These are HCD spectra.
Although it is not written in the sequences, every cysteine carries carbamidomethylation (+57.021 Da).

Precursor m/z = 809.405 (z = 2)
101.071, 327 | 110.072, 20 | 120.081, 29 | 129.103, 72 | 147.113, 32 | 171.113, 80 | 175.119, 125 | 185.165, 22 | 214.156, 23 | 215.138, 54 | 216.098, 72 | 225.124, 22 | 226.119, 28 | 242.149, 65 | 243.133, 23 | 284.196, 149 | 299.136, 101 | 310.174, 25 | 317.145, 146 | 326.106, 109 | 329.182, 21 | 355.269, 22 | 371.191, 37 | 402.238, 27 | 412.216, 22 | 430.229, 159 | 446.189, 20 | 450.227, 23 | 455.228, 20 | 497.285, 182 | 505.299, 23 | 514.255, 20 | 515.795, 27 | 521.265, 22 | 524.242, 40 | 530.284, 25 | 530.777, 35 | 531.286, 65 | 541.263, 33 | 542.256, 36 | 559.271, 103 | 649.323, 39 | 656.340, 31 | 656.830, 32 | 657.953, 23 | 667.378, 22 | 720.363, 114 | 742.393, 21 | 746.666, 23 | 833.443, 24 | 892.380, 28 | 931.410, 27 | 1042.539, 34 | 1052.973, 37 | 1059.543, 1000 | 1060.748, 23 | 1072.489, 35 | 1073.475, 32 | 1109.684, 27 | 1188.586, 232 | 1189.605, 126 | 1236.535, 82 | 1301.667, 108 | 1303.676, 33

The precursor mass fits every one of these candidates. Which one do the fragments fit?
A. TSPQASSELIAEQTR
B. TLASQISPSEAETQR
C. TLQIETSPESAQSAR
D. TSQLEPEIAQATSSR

(D)
Tally of matched b and y ions: 1 for A, 3 for B, 2 for C and 12 for D.

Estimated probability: 0.99
Peak identities: 101.071 = immonium Q; 175.119 = y(1)+; 214.156 = internal QL-CO; 215.138 = internal LE-CO; 216.098 = internal SQ; 225.124 = internal LE-H2O; 242.149 = internal QL; 243.133 = internal LE; 299.136 = b(3)-H2O+; 317.145 = b(3)+; 329.182 = internal SQL; 371.191 = internal QLE; 412.216 = b(4)-H2O+; 430.229 = b(4)+; 450.227 = y(4)+; 521.265 = y(5)+; 541.263 = b(5)-H2O+; 559.271 = b(5)+; 649.323 = y(6)+; 720.363 = y(7)+; 833.443 = y(8)+; 1059.543 = y(10)+; 1188.586 = y(11)+; 1301.667 = y(12)+